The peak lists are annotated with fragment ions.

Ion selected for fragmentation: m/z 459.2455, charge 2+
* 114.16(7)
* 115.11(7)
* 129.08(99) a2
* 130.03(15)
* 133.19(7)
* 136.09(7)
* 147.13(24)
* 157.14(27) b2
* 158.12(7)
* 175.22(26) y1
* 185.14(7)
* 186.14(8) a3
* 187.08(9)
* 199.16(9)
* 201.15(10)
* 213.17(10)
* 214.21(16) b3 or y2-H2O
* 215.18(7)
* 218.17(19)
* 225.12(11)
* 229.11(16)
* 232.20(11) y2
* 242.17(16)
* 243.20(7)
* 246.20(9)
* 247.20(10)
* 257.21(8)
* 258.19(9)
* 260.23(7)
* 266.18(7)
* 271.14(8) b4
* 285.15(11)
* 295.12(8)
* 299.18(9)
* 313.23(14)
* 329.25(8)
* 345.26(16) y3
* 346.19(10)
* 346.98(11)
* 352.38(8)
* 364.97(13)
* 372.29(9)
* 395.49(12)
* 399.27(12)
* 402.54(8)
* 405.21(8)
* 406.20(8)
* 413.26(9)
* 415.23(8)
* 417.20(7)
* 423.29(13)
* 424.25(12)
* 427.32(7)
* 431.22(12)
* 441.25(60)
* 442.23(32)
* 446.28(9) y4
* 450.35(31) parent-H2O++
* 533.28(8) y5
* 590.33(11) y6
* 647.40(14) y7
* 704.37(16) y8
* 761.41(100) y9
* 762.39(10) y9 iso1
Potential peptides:
1) GVGGGGSTIGR | 99%
Elemental formula: C36H64N14O14 | Calculated mass: 916.4726 Da | Matched intensity: 43%

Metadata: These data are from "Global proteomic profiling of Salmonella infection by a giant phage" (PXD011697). The sample originates from Salmonella phage SPN3US. Conditions of this sample: material: cells; medium: M9CA medium with glucose. Proteolytic enzyme: trypsin. Analysis was carried out on Orbitrap Fusion Lumos. Low-resolution MS/MS; allow 0.5 m/z on fragment masses.